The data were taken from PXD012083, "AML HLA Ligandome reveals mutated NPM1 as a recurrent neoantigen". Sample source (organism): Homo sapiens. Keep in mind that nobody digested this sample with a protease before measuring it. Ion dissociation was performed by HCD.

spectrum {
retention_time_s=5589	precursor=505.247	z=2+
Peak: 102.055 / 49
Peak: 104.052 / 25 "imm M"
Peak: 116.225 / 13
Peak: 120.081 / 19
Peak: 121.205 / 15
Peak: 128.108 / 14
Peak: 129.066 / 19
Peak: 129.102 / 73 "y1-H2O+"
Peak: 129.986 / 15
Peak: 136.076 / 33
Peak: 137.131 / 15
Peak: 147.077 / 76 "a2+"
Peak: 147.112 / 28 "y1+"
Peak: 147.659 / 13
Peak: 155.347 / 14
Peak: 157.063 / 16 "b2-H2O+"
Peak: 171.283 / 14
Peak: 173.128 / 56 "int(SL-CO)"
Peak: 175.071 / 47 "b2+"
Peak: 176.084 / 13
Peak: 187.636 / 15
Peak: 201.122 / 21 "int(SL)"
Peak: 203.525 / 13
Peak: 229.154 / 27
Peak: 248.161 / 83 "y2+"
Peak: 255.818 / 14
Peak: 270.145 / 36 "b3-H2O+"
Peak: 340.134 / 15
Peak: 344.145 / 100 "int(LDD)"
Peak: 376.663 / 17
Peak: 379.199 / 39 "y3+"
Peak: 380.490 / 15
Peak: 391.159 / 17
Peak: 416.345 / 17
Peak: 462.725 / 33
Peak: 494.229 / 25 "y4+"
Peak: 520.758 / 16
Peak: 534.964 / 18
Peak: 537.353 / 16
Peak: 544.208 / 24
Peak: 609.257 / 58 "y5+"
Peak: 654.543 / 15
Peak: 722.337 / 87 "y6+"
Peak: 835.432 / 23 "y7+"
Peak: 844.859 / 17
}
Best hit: SSLLDDMTK (confident)
Calculated mass: 1008.4798 Da
Share of listed intensity explained: 60%
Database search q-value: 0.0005
Protein: Zyxin (ZYX, Q15942)
Species: Homo sapiens
Order taken from the database: none